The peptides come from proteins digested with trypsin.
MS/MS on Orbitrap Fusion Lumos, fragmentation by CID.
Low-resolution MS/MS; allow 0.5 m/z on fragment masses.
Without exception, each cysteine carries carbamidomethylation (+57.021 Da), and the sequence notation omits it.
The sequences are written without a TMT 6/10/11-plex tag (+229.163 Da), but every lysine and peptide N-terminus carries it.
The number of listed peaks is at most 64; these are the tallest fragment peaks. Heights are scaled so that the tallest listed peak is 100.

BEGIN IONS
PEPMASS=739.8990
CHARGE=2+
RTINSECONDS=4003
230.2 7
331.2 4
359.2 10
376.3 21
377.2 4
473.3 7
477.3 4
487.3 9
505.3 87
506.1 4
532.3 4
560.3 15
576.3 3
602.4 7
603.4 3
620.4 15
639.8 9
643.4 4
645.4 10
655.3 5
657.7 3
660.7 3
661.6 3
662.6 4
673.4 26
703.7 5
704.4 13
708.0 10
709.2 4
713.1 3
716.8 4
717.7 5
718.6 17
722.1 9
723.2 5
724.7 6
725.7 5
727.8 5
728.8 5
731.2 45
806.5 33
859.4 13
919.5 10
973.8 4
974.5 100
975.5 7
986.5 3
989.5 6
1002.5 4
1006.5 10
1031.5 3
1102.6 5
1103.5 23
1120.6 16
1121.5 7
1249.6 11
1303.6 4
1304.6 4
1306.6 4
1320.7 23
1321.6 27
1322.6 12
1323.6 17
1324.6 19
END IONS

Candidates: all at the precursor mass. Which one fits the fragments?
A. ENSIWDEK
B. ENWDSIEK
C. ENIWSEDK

A, namely ENSIWDEK. Matched b and y ion counts: 14 for A, 9 for B and 9 for C.

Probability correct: 99%
Fragment matches:
y1 376.3
y2 505.3
y3 620.4
y4 806.5
y5 919.5
y6 1006.5
y7 1120.6
b1 359.2
b2 473.3
b3 560.3
b4 673.4
b5 859.4
b6 974.5
b7 1103.5
y2-H2O 487.3
y3-H2O 602.4
y6-NH3 989.5
y7-H2O 1102.6
b4-H2O 655.3
a1 331.2
a3 532.3
p-H2O++ 731.2
y1 isotope 377.2
b6 isotope 975.5
y7 isotope 1121.5